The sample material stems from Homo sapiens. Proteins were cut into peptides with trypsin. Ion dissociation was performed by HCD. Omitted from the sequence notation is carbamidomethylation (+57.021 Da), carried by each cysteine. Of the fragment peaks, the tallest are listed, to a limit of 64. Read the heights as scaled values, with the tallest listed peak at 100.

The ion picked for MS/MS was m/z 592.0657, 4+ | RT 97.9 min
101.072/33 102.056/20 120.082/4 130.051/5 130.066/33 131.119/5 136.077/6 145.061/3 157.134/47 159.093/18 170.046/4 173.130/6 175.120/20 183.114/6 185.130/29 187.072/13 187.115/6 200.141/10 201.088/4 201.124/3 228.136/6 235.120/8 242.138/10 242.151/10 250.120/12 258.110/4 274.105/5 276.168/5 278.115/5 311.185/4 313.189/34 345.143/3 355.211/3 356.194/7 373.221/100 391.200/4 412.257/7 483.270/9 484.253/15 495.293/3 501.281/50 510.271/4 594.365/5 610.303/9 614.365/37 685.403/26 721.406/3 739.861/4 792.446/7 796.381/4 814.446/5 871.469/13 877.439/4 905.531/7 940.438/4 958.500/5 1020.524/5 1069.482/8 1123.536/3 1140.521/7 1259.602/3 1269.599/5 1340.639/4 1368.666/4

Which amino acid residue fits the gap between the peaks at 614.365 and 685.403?
The separation is 71.038, consistent with alanine (A) at residue mass 71.037.

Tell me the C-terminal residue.
Arginine, written R.

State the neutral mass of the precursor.
In daltons, 2364.234, from (m/z − 1.00728) × 4.

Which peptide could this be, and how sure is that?
ALQVTVPHFLDWSGEALQPTR, 0.99

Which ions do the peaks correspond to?
373.221 [y3+]; 501.281 [y4+]; 157.134 [a2+]; 614.365 [y5+]; 313.189 [b3+]; 101.072 [immonium Q]; 185.130 [b2+]; 685.403 [y6+]; 102.056 [immonium E]; 175.120 [y1+]; 159.093 [immonium W]; 484.253 [y4-NH3+]; 871.469 [y8+]; 187.072 [internal-GE]; 242.138 [y4-H2O++]; 242.151 [internal-LQ]; 200.141 [internal-QV-CO]; 483.270 [y4-H2O+]; 610.303 [internal-PHFLD]; 235.120 [internal-PH]; 356.194 [y3-NH3+]; 412.257 [b4+]; 187.115 [y3++]; 228.136 [internal-QV]; 183.114 [internal-VT-H2O]; 173.130 [internal-VT-CO]; 594.365 [b6-H2O+]; 276.168 [y2+]; 274.105 [internal-SGE]; 814.446 [y7+]; 958.500 [y9+]; 258.110 [internal-GEA]; 796.381 [internal-PHFLDW]; 120.082 [immonium F]; 201.088 [internal-EA]; 877.439 [y15++]; 495.293 [b5-H2O+]; 1259.602 [y11+]; 145.061 [internal-SG]; 345.143 [internal-SGEA]; 201.124 [internal-VT]; 355.211 [y3-H2O+]

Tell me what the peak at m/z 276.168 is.
Peak at m/z 276.168, assigned y2+: the last 2 residues (TR), charge 1+.

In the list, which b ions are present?
b2, b3 and b4.

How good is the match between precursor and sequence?
The theoretical m/z is 592.0629, which gives an error of +4.7 ppm.

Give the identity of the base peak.
That's y3+ at m/z 373.221, in other words the last 3 residues (PTR), charge 1+.